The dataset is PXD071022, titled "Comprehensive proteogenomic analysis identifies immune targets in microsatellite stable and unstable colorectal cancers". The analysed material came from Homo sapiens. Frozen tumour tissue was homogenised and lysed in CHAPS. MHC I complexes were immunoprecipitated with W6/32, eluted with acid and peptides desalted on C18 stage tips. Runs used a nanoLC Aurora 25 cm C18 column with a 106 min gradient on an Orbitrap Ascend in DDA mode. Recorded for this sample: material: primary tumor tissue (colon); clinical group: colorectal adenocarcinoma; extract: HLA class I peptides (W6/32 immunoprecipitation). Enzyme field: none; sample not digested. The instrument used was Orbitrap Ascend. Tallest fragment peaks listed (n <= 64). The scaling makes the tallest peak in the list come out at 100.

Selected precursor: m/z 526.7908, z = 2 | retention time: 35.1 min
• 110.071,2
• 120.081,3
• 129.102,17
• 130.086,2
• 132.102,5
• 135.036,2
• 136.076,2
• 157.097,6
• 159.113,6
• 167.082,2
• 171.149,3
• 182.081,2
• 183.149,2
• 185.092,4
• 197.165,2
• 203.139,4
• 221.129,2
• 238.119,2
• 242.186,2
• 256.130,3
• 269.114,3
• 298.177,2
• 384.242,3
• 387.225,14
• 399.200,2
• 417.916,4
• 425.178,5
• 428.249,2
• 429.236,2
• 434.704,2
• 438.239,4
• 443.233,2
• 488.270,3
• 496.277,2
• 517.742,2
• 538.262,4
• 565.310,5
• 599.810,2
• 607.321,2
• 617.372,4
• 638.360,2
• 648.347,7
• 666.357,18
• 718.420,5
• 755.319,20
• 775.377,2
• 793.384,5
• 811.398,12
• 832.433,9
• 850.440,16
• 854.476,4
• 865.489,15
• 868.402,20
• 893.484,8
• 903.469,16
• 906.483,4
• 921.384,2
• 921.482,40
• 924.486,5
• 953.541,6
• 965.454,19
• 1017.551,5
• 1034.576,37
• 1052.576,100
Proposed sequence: KIGEHTPSAL
Chance of being right: 99%
Also possible: nothing close
Modifications: none
Chemical formula: C46H77N13O15
Calculated mass: 1051.5662 Da
Explained intensity: 56%
Taxon: Homo sapiens
Residues the ladder does not order: G3-E4, P7-S8
Labelled peaks:
110.071 → imm(H)
132.102 → y1
203.139 → y2
238.119 → int PSA-H2O
242.186 → b2
256.130 → int PSA
387.225 → y4
425.178 → int GEHT
428.249 → b4
488.270 → y5
565.310 → b5
607.321 → y6-H2O
638.360 → a6
648.347 → b6-H2O
666.357 → b6
793.384 → y8-H2O
811.398 → y8
832.433 → b8-H2O
850.440 → b8
893.484 → a9
903.469 → b9-H2O
906.483 → y9-H2O
921.482 → b9
924.486 → y9
1052.576 → prec